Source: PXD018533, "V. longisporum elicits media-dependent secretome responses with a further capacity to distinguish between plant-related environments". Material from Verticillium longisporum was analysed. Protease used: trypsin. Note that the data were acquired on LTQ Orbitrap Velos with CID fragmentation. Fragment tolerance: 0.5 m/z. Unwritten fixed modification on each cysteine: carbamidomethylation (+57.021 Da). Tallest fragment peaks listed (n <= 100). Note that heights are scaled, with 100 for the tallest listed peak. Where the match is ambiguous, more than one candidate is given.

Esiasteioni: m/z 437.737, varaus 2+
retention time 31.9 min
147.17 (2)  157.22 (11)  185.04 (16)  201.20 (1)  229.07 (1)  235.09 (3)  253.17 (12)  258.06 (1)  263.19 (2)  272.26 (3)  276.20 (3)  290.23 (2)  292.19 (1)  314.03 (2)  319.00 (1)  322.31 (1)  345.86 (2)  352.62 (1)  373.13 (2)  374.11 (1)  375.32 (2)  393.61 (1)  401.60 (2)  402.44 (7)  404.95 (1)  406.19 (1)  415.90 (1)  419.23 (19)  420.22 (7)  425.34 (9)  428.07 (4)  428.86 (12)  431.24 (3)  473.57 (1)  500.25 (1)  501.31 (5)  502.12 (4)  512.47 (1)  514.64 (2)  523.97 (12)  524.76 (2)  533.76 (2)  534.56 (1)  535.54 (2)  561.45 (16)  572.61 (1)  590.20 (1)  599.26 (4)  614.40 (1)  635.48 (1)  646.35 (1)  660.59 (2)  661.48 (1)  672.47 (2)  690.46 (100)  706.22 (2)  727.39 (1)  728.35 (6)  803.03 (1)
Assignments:
- 147.17: y_1
- 276.20: y_2
- 561.45: y_4
- 690.46: y_5
- 402.44: y_6^2
- 185.04: b_2
- 314.03: b_3
- 599.26: b_5
- 728.35: b_6
- 672.47: y_5-H2O
- 157.22: a_2
- 428.86: precursor-H2O^2
Hits:
* ALEWVQ[Deamidated]K [99%]
PTMs: deamidation on Q6 | Calculated monoisotopic mass: 873.4596 Da | Measured neutral mass: 873.459 Da